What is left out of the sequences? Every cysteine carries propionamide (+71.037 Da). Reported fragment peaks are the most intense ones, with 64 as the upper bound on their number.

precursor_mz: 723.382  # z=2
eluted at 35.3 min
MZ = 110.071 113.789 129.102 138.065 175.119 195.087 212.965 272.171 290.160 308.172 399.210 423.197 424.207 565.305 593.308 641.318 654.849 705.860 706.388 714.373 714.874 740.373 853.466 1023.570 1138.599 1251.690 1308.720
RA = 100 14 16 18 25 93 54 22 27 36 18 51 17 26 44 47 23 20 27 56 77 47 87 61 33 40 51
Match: HGLDGILVSNHGAR
Probability correct: 99%
PTMs: none
Calculated monoisotopic mass: 1444.7535 Da
Intensity explained: 82%
Cleavages seen: 8 of 13
From protein: (S)-2-hydroxy-acid oxidase (HAO1, E1BC79)
Protein's organism: Bos taurus
Order not shown by the fragments: G5-I6, S9-A13
Peak assignments:
110.071,imm. H
175.119,y1
195.087,b2
290.160,b3-H2O
308.172,b3
423.197,b4
593.308,b6
641.318,y6
654.849,y13++
706.388,b7
714.373,parent-H2O++
714.874,parent-NH3++
740.373,y7
853.466,y8
1023.570,y10
1138.599,y11
1251.690,y12
1308.720,y13

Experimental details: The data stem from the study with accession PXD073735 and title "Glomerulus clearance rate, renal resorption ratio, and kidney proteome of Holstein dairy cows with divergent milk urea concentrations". The sample originates from Bos taurus. Sample details: strain: German Holstein; material: kidney cortex and medulla; medium: total mixed ration, 15% crude protein. The peptides result from digestion with trypsin. Instrument for these spectra: Q Exactive HF.